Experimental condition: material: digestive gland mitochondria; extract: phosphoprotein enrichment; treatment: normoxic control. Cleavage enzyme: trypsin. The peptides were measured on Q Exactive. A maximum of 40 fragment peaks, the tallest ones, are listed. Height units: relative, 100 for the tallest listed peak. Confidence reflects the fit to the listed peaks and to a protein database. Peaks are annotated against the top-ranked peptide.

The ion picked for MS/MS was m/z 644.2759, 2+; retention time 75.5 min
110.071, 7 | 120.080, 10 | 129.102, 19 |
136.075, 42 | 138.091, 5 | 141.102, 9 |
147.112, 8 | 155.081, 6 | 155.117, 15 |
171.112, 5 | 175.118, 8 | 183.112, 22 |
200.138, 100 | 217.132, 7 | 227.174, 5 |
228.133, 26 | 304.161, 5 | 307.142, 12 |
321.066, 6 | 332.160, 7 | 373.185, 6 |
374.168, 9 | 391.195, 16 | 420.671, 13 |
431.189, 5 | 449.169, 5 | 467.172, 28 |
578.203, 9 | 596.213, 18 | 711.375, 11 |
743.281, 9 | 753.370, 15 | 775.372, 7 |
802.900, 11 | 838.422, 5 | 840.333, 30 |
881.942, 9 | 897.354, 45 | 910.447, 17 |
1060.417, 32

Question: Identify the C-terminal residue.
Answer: The residue is lysine (K).

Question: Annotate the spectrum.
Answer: 147.112 y1+ +K; 307.142 y2+ +C(+57.02); 467.172 y3+ +C(+57.02); 596.213 y4+ +E; 743.281 y5+ +F; 840.333 y6+ +P; 420.671 y6++; 897.354 y7+ +G; 1060.417 y8+ +Y; 228.133 b2+ +NL; 391.195 b3+ +Y; 129.102 y1-H2O+; 578.203 y4-H2O+; 373.185 b3-H2O+; 374.168 b3-NH3+; 431.189 b4-NH3+; 200.138 a2+; 155.081 int. GP; 321.066 int. C(+57.02)C(+57.02); 120.080 immonium F; 136.075 immonium Y

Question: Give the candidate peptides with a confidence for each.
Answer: NLYGPFEC(+57.02)C(+57.02)K, 99%

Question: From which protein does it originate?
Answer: pyruvate carboxylase (MEDL_25754, A0A8S3RTJ0), residues 888 to 897.

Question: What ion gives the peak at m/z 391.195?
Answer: You are looking at b3+ at m/z 391.195, which corresponds to the first 3 residues (NLY), charge 1+.

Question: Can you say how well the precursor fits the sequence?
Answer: With a calculated m/z of 644.2785, the error comes to -4.0 ppm.

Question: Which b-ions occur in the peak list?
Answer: b2 and b3.